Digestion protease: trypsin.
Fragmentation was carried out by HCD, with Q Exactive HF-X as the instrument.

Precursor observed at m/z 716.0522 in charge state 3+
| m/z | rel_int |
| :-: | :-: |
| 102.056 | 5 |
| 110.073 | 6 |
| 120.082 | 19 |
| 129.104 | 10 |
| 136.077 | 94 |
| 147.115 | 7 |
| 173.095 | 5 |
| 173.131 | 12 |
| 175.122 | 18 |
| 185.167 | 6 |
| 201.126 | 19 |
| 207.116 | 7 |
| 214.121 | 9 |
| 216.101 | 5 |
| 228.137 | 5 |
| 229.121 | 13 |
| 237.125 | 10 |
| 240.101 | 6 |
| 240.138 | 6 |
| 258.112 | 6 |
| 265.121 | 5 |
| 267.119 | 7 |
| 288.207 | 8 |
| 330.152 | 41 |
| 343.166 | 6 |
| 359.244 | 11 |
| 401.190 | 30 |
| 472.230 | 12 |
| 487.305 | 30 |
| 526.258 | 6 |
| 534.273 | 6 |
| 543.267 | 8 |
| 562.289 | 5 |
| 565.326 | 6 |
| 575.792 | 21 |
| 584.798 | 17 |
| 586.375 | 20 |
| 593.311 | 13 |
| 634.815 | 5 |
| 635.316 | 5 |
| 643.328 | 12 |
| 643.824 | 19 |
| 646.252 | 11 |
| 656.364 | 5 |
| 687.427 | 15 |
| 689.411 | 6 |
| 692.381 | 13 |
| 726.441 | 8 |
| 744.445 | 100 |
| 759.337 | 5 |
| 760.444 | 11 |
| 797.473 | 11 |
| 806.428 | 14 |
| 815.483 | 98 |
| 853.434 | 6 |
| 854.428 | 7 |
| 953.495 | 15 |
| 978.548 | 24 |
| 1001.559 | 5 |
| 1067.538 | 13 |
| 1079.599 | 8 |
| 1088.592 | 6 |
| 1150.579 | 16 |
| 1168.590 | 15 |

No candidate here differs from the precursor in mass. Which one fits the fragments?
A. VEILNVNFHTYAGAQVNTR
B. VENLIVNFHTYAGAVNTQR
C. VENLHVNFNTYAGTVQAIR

C, namely VENLHVNFNTYAGTVQAIR.

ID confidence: 99%
Peak assignments: E immonium 102.06, H immonium 110.07, F immonium 120.08, Y immonium 136.08, y1 175.12, a2 201.13, int VN 214.12, int NT 216.10, int NL 228.14, b2 229.12, int TY-CO 237.13, int TY 265.12, y2 288.21, b3 343.17, y3 359.24, y4 487.31, b9 2+ 534.27, b10-H2O 2+ 575.79, b10 2+ 584.80, y5 586.38, b5 593.31, y6 687.43, b6 692.38, y7-H2O 726.44, y7 744.45, y8-H2O 797.47, b7 806.43, y8 815.48, b8 953.50, y9 978.55, b9 1067.54, y10 1079.60, b10-H2O 1150.58, b10 1168.59